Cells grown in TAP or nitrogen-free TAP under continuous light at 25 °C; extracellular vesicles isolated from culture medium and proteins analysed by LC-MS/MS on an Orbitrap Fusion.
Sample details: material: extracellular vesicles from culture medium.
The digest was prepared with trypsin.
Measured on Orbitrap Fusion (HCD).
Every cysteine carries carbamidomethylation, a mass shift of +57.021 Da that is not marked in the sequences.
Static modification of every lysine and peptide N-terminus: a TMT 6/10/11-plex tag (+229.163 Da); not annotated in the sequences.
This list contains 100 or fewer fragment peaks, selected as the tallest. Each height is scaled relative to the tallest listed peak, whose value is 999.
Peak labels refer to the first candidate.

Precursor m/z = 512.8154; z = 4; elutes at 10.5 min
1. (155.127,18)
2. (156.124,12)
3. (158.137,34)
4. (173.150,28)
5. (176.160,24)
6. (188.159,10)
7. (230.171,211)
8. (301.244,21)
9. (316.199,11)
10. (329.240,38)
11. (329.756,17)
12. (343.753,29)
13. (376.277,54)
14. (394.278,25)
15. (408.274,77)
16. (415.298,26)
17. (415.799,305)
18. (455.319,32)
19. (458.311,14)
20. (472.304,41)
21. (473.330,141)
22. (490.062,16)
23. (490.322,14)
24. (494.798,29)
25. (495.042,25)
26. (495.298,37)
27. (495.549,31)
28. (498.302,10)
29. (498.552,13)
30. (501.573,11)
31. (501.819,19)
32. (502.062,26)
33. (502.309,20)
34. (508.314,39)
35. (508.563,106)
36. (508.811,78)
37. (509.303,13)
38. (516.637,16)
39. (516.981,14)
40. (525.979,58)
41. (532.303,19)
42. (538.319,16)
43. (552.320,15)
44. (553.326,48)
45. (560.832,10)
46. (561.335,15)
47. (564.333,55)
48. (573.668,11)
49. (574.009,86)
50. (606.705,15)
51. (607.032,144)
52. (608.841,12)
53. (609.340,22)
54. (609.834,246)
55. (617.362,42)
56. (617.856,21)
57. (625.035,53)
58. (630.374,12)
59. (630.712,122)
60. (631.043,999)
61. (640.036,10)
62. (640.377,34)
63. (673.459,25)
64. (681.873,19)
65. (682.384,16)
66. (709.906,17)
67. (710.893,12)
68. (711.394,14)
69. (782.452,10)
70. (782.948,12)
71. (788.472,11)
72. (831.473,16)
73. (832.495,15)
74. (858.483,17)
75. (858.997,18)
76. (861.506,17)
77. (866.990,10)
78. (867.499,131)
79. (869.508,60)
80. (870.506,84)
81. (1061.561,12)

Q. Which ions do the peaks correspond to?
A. 230.171 is intact tag; 301.244 is a1; 329.240 is b1; 343.753 is b2^2; 376.277 is y1; 408.274 is b3^2; 415.799 is y3^2; 455.319 is y2-18; 472.304 is b4^2; 473.330 is y2; 508.314 is parent-18^4; 508.563 is parent-17^4; 508.811 is parent-17^4 13C; 525.979 is b7^3; 552.320 is b5^2; 553.326 is y5^2; 574.009 is y8^3; 608.841 is y6-17^2; 609.834 is b6^2; 617.362 is y6^2; 681.873 is y7^2

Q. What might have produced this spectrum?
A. VKEQCDKPK
Estimated confidence: very high
Alternatives: none close